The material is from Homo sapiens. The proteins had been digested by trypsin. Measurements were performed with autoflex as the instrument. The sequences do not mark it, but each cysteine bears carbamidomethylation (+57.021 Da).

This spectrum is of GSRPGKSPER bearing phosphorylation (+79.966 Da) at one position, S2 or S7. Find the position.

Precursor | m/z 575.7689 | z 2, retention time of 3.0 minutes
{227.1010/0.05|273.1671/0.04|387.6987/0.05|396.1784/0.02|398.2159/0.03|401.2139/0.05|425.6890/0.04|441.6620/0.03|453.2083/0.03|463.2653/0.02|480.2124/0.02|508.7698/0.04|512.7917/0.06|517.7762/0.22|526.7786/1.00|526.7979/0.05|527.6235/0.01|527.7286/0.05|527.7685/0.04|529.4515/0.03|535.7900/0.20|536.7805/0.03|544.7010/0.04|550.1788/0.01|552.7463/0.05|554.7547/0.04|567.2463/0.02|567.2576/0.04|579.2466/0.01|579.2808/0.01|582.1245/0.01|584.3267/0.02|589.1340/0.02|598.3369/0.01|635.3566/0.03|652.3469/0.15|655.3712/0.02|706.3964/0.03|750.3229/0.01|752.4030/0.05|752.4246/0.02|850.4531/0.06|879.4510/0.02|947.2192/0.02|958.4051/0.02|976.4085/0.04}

Site: S7. Peptide: GSRPGKS(ph)PER. Ion(s) b4 at 398.2159 and y7++ at 425.6890: match for S7, no match for S2.

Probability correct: 0.99
Peak assignments: 227.1010 PE internal; 273.1671 a3; 398.2159 b4; 401.2139 y3; 425.6890 y7++; 526.7786 p-H3PO4++; 567.2576 p-NH3++; 598.3369 y5-H3PO4; 652.3469 b7-H3PO4; 750.3229 b7; 752.4030 y7-H3PO4; 958.4051 b9-H2O; 976.4085 b9